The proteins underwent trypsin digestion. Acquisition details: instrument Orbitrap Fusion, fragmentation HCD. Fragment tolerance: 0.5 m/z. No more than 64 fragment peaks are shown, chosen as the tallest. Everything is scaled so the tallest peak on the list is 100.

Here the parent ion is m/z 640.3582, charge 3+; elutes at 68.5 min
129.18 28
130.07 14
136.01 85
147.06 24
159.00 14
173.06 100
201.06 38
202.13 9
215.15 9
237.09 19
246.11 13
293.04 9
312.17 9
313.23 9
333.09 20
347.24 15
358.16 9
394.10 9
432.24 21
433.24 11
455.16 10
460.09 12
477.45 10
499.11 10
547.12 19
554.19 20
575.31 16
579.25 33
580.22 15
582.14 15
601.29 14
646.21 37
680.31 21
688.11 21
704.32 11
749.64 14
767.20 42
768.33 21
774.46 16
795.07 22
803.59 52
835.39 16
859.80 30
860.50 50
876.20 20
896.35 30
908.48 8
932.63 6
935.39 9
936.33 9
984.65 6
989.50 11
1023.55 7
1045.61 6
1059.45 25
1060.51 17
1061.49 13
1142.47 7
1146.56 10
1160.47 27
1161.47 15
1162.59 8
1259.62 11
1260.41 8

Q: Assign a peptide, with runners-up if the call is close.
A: SLIGVRNENTFLDLTVK (99%)

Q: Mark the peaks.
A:
147.06: y1
246.11: y2
347.24: y3
575.31: y5
835.39: y7
936.33: y8
803.59: y14++
859.80: y15++
201.06: b2
173.06: a2

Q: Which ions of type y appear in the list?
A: y1, y2, y3, y5, y7, y8, y14 and y15.

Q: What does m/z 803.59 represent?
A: The peak at m/z 803.59 is assigned to y14++, which represents the last 14 residues (GVRNENTFLDLTVK), charge 2+.